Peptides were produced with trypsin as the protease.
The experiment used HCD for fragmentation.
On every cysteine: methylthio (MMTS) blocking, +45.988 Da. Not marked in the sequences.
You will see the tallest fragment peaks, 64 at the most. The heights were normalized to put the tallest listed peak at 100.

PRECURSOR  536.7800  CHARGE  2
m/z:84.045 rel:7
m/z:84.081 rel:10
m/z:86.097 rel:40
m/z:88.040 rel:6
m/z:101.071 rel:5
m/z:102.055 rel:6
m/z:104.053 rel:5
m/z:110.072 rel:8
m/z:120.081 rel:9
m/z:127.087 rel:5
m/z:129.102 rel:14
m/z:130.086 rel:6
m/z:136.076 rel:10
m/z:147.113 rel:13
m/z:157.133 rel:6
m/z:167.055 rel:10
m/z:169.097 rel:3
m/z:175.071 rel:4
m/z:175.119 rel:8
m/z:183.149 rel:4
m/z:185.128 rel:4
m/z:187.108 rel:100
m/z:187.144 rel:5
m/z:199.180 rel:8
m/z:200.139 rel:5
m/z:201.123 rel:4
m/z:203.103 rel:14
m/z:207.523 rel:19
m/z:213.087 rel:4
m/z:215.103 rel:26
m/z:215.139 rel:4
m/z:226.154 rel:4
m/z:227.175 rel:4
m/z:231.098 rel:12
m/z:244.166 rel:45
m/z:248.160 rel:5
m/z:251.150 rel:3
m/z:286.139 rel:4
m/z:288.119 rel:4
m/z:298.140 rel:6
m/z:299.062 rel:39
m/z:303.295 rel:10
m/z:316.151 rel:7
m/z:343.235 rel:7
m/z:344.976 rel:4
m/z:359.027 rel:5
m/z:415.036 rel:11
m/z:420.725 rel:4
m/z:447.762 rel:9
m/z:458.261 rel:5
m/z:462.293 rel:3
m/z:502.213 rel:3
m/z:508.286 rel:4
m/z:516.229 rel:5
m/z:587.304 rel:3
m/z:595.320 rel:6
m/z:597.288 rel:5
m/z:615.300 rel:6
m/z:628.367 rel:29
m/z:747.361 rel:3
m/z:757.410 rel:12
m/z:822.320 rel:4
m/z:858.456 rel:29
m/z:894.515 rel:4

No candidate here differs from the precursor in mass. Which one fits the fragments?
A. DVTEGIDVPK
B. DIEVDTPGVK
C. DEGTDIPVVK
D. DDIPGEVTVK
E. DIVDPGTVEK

Selected: A, DVTEGIDVPK.

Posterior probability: 99%
Ions assigned: 147.113 y1 +K | 244.166 y2 +P | 343.235 y3 +V | 458.261 y4 +D | 628.367 y6 +GI | 757.410 y7 +E | 858.456 y8 +T | 215.103 b2 +DV | 316.151 b3 +T | 502.213 b5 +EG | 615.300 b6 +I | 129.102 y1-H2O | 130.086 y1-NH3 | 226.154 y2-H2O | 420.725 y8-H2O²⁺ | 298.140 b3-H2O | 597.288 b6-H2O | 88.040 a1 | 187.108 a2 | 587.304 a6 | 201.123 internal VT | 203.103 internal TE-CO | 213.087 internal TE-H2O | 231.098 internal TE | 286.139 internal GID | 288.119 internal TEG | 84.045 imm(E-H2O) | 84.081 imm(K-NH3) | 86.097 imm(L/I) | 102.055 imm(E)